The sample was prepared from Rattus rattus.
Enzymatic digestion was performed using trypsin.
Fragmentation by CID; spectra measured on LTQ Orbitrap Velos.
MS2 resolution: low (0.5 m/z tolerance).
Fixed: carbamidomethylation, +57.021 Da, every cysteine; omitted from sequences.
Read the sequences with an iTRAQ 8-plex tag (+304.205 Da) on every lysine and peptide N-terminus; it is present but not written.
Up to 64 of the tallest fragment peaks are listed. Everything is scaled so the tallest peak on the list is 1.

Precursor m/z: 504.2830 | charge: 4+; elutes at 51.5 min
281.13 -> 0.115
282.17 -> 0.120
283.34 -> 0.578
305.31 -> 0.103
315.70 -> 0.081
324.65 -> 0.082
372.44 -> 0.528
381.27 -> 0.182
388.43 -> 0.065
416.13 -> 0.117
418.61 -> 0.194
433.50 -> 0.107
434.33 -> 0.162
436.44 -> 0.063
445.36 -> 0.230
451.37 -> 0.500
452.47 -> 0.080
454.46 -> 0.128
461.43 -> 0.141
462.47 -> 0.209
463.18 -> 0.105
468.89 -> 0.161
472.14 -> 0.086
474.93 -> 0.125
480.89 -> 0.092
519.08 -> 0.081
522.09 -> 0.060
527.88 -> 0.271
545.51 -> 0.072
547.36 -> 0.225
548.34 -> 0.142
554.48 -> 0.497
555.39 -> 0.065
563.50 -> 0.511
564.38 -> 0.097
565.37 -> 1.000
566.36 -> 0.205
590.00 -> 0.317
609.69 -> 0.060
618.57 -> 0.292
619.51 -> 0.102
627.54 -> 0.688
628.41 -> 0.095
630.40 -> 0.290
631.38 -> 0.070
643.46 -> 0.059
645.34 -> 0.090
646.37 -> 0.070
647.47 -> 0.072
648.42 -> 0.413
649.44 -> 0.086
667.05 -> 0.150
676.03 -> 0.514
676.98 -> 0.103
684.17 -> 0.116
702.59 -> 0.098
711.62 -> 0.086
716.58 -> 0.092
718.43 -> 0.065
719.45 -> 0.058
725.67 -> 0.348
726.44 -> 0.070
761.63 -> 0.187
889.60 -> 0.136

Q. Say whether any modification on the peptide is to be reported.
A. Yes. Reportable: oxidation on M7.

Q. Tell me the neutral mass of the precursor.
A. Multiplying (m/z − 1.00728) by 4 gives a neutral mass of 2013.103 Da.

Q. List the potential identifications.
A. ELTLQAM(+15.99)ADGVNK
Certainty: 0.99

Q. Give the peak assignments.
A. [(451.37, "y(1)"), (565.37, "y(2)"), (283.34, "y(2)^2+"), (454.46, "y(6)^2+"), (527.88, "y(7)^2+"), (563.50, "y(8)^2+"), (627.54, "y(9)^2+"), (684.17, "y(10)^2+"), (434.33, "b(1)"), (547.36, "b(2)"), (648.42, "b(3)"), (889.60, "b(5)"), (480.89, "b(6)^2+"), (554.48, "b(7)^2+"), (590.00, "b(8)^2+"), (676.03, "b(10)^2+"), (725.67, "b(11)^2+"), (630.40, "b(3)-18"), (545.51, "b(7)-18^2+"), (667.05, "b(10)-18^2+"), (716.58, "b(11)-18^2+"), (452.47, "y(1) isotope"), (566.36, "y(2) isotope"), (631.38, "b(3)-18 isotope"), (649.44, "b(3) isotope")]

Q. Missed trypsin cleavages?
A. Count: 0.

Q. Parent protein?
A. Neuroendocrine convertase 2 (Pcsk2, P28841, Rattus norvegicus), residues 282 to 294.

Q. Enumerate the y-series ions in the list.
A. y1, y2, y6, y7, y8, y9 and y10.

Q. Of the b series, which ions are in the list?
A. b1, b2, b3, b5, b6, b7, b8, b10 and b11.